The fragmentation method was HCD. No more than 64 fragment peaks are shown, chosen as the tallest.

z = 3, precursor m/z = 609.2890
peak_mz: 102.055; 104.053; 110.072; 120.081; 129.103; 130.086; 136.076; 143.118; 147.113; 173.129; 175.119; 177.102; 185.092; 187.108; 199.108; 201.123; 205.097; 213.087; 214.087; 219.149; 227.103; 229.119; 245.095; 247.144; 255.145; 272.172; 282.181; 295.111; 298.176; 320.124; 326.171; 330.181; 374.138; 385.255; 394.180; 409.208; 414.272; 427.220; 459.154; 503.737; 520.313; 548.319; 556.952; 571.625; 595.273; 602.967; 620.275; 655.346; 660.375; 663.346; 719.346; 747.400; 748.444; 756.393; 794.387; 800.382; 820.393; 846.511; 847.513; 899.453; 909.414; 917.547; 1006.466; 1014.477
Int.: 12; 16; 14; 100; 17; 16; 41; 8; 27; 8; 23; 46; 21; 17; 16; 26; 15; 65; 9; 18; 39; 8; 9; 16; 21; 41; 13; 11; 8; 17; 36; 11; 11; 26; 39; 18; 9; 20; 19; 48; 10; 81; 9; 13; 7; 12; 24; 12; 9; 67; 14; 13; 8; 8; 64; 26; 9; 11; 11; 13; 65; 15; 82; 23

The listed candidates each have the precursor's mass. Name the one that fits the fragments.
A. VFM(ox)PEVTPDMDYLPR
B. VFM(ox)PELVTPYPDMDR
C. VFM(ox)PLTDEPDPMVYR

Option A. Ion matches (b and y): 14 for A, 4 for B and 6 for C.

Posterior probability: 0.99
Explained peaks:
- 175.119: y1
- 272.172: y2
- 385.255: y3
- 548.319: y4
- 663.346: y5
- 794.387: y6
- 909.414: y7
- 1006.466: y8
- 503.737: y8 2+
- 247.144: b2
- 394.180: b3
- 620.275: b5
- 719.346: b6
- 820.393: b7
- 255.145: y2-NH3
- 330.181: b3-CH4SO
- 655.346: b6-CH4SO
- 756.393: b7-CH4SO
- 219.149: a2
- 173.129: internal-VT-CO
- 185.092: internal-PD-CO
- 199.108: internal-TP
- 201.123: internal-VT
- 213.087: internal-PD
- 227.103: internal-PE
- 229.119: internal-EV
- 245.095: internal-M(ox)P
- 295.111: internal-FM(ox)
- 298.176: internal-VTP
- 326.171: internal-PEV
- 374.138: internal-M(ox)PE
- 427.220: internal-PEVT
- 459.154: internal-PDMD
- 102.055: imm E
- 104.053: imm M
- 120.081: imm F
- 136.076: imm Y
Probably mixed in: GFDVDYDFLK (2+), giving y1 147.113, b2 205.097, b3 320.124, y6 800.382, y7 899.453, y8 1014.477